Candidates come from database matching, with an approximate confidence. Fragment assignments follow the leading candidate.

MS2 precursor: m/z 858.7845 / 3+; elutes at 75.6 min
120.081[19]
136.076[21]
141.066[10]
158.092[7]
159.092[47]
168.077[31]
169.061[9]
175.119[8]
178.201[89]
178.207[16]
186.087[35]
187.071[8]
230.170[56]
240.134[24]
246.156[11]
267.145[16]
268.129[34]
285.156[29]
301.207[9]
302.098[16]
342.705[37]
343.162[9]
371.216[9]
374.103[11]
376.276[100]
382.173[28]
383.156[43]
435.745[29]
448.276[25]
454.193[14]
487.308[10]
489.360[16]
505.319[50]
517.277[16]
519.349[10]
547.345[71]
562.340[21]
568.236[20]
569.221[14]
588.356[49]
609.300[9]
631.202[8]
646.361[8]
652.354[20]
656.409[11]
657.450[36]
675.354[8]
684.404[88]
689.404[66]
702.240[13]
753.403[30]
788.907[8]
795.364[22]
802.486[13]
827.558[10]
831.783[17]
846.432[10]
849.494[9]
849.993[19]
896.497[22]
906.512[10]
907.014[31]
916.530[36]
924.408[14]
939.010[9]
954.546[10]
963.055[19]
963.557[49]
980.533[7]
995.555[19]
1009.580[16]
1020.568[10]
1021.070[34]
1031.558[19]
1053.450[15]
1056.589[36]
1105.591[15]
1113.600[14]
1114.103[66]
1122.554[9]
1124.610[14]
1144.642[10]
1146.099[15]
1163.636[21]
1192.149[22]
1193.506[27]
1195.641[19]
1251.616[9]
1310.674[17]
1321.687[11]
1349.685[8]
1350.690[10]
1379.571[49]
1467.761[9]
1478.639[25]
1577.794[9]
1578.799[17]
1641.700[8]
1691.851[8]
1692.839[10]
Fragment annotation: y1 +K(tmt) (376.276) | y2 +E (505.319) | y3 +M(ox) (652.354) | y4 +T (753.403) | y6 +NL (980.533) | b2 +QG (186.087) | b3 +V (285.156) | y2-H2O (487.308) | y3-CH4SO (588.356) | y4-CH4SO (689.404) | y5-CH4SO (802.486) | y6-CH4SO (916.530) | y7-CH4SO (1031.558) | y8-CH4SO (1144.642) | b2-H2O (168.077) | b2-NH3 (169.061) | b3-H2O (267.145) | b3-NH3 (268.129) | b4-H2O (382.173) | b4-NH3 (383.156) | b5-NH3 (454.193) | b6-H2O (568.236) | b6-NH3 (569.221) | b8-H2O (795.364) | b11-NH3 (1122.554) | b13-NH3 (1349.685) | b15-NH3 (1577.794) | b15-H2O^2 (788.907) | b16-NH3 (1691.851) | a2 (158.092) | internal-DAD (302.098) | internal-DIN (343.162) | whole tag (230.170) | b13-NH3 13C (1350.690) | b15-NH3 13C (1578.799)
Rank 1: QGVDADINGLRQVLDNLTM(ox)EK(tmt), 90%
PTMs: oxidation on M19 and a TMT 6/10/11-plex tag on K21
Chemical formula: C105[13C]4H185N30[15N]O38S
Precursor error: -0.2 ppm
Bonds covered: 7 of 20
Taxon: Homo sapiens

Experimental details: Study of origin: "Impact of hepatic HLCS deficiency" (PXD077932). The biological material was derived from Mus musculus. Conditions of this sample: run type: fraction series; material: liver; genotype: Hlcs floxed; time: 24 h fasted; tmt mix: eGFP-injected control and iCre-injected Hlcs liver knockout; fraction: 4. Digestion was done with trypsin. The instrument was Orbitrap Fusion Lumos, and the fragmentation method was HCD.